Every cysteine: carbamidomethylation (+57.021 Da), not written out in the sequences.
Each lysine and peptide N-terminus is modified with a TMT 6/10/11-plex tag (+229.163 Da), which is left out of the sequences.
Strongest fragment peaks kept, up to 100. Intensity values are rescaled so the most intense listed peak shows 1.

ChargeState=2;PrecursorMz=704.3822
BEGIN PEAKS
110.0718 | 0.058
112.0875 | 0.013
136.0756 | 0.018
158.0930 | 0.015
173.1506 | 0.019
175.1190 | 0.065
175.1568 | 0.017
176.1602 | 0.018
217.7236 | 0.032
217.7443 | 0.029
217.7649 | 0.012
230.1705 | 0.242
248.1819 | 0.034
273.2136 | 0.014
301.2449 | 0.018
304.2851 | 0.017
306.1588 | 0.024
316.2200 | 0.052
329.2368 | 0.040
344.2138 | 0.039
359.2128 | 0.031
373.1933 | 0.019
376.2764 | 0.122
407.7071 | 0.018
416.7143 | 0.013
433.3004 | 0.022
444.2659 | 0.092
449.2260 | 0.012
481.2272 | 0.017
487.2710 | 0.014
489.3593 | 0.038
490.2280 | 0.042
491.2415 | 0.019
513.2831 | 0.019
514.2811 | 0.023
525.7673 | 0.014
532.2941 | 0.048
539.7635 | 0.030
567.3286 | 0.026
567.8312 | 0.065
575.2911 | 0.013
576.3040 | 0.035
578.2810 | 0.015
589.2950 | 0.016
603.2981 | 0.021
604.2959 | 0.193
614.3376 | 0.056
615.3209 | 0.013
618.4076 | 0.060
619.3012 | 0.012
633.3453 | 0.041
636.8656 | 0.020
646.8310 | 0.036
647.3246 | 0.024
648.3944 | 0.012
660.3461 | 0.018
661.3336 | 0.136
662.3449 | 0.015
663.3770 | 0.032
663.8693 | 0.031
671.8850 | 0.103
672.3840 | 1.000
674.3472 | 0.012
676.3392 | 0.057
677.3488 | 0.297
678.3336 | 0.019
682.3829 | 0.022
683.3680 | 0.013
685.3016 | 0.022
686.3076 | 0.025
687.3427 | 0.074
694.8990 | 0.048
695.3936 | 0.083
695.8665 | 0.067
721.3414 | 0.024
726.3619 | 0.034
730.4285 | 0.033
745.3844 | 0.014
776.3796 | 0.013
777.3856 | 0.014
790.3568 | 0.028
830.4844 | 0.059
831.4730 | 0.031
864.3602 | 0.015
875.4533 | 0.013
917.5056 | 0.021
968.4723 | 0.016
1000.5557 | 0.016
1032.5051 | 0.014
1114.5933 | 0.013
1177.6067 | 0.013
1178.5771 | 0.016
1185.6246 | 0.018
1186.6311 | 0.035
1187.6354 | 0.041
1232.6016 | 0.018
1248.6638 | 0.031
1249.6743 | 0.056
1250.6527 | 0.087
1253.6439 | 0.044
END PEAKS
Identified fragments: 376.2764 (y1 +K), 489.3593 (y2 +I), 618.4076 (y3 +E), 830.4844 (y5 +PD), 917.5056 (y6 +S), 344.2138 (b1 +N), 491.2415 (b2 +M[Oxidation]), 578.2810 (b3 +S), 790.3568 (b5 +PD), 1032.5051 (b7 +EI), 1000.5557 (y7-CH4SO), 514.2811 (b3-CH4SO), 726.3619 (b5-CH4SO), 316.2200 (a1), 672.3840 (parent-CH4SO^2), 695.8665 (parent-NH3^2), 230.1705 (cleaved tag)
Top hit: NM[Oxidation]SPDEIK
Confidence: probable, 90%
PTMs: oxidation on M2
Mass error: +1.2 ppm
Intensity explained: 38%
Residues whose order the peaks leave open: P4-D5

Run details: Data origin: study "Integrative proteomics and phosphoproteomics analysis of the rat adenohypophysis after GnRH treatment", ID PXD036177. Biological source: Rattus norvegicus. Recorded for this sample: material: adenohypophysis; multiplexed conditions: negative control and GnRH (gonadorelin) treated. The digest was prepared with trypsin. Tandem mass spectra were obtained on Q Exactive HF by means of HCD fragmentation.